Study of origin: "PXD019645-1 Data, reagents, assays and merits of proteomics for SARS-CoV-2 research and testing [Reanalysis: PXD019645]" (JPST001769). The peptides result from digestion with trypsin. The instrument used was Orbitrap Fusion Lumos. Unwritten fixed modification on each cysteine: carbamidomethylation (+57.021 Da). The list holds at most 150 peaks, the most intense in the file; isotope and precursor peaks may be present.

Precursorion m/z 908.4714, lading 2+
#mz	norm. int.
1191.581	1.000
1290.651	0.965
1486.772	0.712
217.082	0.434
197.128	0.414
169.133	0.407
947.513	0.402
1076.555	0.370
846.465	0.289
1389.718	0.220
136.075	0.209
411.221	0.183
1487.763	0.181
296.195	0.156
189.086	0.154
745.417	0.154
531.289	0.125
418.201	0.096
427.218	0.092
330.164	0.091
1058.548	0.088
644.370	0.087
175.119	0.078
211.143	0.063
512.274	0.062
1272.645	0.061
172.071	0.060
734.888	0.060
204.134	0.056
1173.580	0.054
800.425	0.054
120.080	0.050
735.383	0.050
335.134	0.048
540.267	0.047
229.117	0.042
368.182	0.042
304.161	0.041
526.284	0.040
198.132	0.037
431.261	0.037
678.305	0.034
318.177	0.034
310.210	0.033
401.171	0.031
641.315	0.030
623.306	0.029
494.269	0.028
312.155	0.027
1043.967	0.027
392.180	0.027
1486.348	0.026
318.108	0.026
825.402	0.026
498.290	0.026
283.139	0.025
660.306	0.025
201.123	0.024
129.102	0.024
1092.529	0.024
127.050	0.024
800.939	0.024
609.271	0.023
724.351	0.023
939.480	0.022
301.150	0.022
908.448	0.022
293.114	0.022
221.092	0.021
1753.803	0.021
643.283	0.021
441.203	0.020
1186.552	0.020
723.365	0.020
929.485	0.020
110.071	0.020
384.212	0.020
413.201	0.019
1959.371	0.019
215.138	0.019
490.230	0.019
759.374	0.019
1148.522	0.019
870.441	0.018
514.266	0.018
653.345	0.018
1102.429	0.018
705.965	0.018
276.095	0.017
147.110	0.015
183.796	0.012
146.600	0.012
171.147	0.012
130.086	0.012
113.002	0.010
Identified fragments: 175.119 -> y1 +R, 304.161 -> y2 +E, 418.201 -> y3 +N, 531.289 -> y4 +L, 644.370 -> y5 +L, 745.417 -> y6 +T, 846.465 -> y7 +T, 947.513 -> y8 +T, 1076.555 -> y9 +E, 1191.581 -> y10 +D, 1290.651 -> y11 +V, 1389.718 -> y12 +V, 1486.772 -> y13 +P, 800.425 -> y14^2 +L, 217.082 -> b2 +SE, 330.164 -> b3 +L, 427.218 -> b4 +P, 526.284 -> b5 +V, 514.266 -> y4-17, 1058.548 -> y9-18, 1173.580 -> y10-18, 1272.645 -> y11-18, 734.888 -> y13-18^2, 312.155 -> b3-18, 189.086 -> a2, 498.290 -> a5, 169.133 -> internal-PV-28, 197.128 -> internal-PV, 211.143 -> internal-LP, 215.138 -> internal-TL, 296.195 -> internal-PVV, 310.210 -> internal-LPV, 411.221 -> internal-PVVD, 540.267 -> internal-PVVDE, 641.315 -> internal-PVVDET, 198.132 -> internal-PV iso1, 735.383 -> y13-18^2 iso1, 1487.763 -> y13 iso1
Peptide call: SELPVVDETTTLLNER, 99%
Modifications: none | Molecular formula: C77H130N20O30 | Calculated monoisotopic mass: 1814.9262 Da | Matched intensity: 82% | Backbone bonds with an ion: 14 of 15 | Stretches of unproven order: S1-E2